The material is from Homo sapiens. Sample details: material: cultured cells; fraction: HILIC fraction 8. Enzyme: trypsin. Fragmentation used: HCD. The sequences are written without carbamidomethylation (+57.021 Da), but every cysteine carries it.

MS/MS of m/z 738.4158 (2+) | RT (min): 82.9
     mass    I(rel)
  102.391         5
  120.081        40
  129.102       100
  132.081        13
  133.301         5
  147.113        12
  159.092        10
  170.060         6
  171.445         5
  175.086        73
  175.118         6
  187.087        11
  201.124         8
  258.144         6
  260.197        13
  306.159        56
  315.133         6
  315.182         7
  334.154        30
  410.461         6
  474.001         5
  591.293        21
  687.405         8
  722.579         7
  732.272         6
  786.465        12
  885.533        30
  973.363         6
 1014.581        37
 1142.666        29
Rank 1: FWKEVVEQGLLK
Match confidence: 99%
Next best: nothing close
Calculated monoisotopic mass: 1474.8184 Da
Mass error: -0.9 ppm
Explained intensity: 71%
Bond coverage: 7 of 11
Protein: Myb-binding protein 1A (MYBBP1A, Q9BQG0)
Observed mass: 1474.817 Da
Order not fixed by the main ion series: F1-W2, E7-L10
Peak identities: y1 = 147.113; y2 = 260.197; y6 = 687.405; y7 = 786.465; y8 = 885.533; y9 = 1014.581; y10 = 1142.666; b2 = 334.154; b4 = 591.293; y1-H2O = 129.102; a2 = 306.159; int(KE) = 258.144; int(WK) = 315.182; immonium F = 120.081; immonium W = 159.092